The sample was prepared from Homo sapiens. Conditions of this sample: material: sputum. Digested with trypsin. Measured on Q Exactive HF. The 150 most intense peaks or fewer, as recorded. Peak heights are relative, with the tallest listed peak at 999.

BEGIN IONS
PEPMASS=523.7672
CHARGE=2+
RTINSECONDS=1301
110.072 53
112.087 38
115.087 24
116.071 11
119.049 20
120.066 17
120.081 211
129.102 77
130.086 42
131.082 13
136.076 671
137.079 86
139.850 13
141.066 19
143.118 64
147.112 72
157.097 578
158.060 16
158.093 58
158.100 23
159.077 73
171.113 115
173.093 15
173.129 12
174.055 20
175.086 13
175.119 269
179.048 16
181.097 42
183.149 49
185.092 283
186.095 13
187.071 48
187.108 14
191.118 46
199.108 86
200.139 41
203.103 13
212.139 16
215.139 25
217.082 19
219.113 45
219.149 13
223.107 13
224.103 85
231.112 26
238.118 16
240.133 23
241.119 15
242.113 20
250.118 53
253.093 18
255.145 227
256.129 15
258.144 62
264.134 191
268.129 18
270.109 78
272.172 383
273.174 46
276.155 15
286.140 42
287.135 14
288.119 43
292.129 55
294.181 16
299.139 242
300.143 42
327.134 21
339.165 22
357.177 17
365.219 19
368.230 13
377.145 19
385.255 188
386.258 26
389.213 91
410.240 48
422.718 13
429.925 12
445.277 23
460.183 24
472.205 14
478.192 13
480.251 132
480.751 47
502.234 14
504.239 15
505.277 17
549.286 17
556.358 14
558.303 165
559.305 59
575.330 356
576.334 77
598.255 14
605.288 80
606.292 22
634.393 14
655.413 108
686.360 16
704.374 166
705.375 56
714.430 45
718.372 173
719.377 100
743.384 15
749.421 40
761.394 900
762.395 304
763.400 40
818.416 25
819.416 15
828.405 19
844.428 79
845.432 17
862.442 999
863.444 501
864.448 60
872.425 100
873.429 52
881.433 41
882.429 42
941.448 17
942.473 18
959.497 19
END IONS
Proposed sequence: SPTGEW[+3.9949]LPR
Conf.: probable, 90%
PTMs: oxidation to kynurenine on W6
Precursor mass error: +0.6 ppm
Source protein: Pulmonary surfactant-associated protein B (SFTPB, P07988)
Residues: 287-295
Taxon: Homo sapiens
Measured neutral mass: 1045.520 Da
Peak annotations:
112.087 → imm(R-NH3)
131.082 → int TG-CO
141.066 → int TG-H2O
157.097 → a2
158.093 → y1-NH3
158.100 → a2+i
159.077 → int TG
171.113 → int PT-CO
175.119 → y1
181.097 → int PT-H2O
185.092 → b2
186.095 → b2+i
187.071 → int GE
199.108 → int PT
238.118 → int PTG-H2O
255.145 → y2-NH3
256.129 → int PTG
258.144 → a3
268.129 → b3-H2O
270.109 → int TGE-H2O
272.172 → y2
273.174 → y2+i
286.140 → b3
288.119 → int TGE
368.230 → y3-NH3
377.145 → int GEW[+3.9949]
385.255 → y3
386.258 → y3+i
422.718 → y7-H2O²⁺
472.205 → b5
478.192 → int TGEW[+3.9949]
480.251 → y8²⁺
480.751 → y8²⁺+i
558.303 → y4-NH3
559.305 → y4-NH3+i
575.330 → y4
576.334 → y4+i
686.360 → y5-H2O
704.374 → y5
705.375 → y5+i
743.384 → y6-H2O
761.394 → y6
762.395 → y6+i
763.400 → y6+2i
844.428 → y7-H2O
845.432 → y7-H2O+i
862.442 → y7
863.444 → y7+i
864.448 → y7+2i
942.473 → y8-NH3
959.497 → y8